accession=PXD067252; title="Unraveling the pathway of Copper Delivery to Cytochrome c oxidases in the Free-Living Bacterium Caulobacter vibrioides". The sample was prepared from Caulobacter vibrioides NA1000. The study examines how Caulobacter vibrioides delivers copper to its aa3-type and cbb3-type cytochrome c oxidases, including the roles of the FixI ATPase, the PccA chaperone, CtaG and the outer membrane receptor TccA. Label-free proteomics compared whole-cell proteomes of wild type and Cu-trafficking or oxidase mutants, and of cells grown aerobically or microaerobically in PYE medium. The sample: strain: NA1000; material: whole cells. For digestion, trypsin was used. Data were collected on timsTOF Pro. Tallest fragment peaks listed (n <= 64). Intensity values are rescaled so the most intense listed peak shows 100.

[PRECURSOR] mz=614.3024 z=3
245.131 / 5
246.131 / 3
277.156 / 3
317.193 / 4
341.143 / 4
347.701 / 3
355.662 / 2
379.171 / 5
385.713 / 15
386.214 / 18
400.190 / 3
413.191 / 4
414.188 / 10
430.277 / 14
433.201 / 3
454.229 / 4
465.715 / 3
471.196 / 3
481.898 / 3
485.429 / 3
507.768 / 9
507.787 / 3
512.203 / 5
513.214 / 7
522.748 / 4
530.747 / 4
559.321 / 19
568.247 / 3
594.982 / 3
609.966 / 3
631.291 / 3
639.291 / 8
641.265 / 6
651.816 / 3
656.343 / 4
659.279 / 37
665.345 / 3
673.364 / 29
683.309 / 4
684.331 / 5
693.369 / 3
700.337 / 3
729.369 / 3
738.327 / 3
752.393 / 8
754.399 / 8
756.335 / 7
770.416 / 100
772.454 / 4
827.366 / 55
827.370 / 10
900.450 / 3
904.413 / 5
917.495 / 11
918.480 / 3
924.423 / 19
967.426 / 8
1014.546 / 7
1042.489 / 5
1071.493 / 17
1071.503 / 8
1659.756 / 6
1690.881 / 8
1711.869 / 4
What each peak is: int. FP at 245.131, y3 at 317.193, int. PNE at 341.143, y7^2+ at 385.713, b8^2+ at 414.188, y4 at 430.277, int. PNEI at 454.229, int. ADHF at 471.196, y9^2+ at 507.768, b5 at 512.203, y5 at 559.321, b6-18 at 641.265, y6-17 at 656.343, b6 at 659.279, y12^2+ at 665.345, y6 at 673.364, b7-18 at 738.327, b7 at 756.335, y7 at 770.416, b8 at 827.366, y8-17 at 900.450, y8 at 917.495, b9 at 924.423, y9 at 1014.546, b10 at 1071.493
Shortlist:
1. TSADHFPAPFPNEIAAR | 99%
Mods: none
Chemical formula: C83H121N23O25
Calculated monoisotopic mass: 1839.8904 Da
Mass error: -2.7 ppm
Cleavages seen: 10 of 16
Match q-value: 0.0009
Protein match: Cytochrome c1 (CCNA_00507, A0A0H3C704)
Location: 119-135
Taxon: Caulobacter vibrioides
Neutral mass: 1839.885 Da
Order not shown by the fragments: T1-H5, A15-R17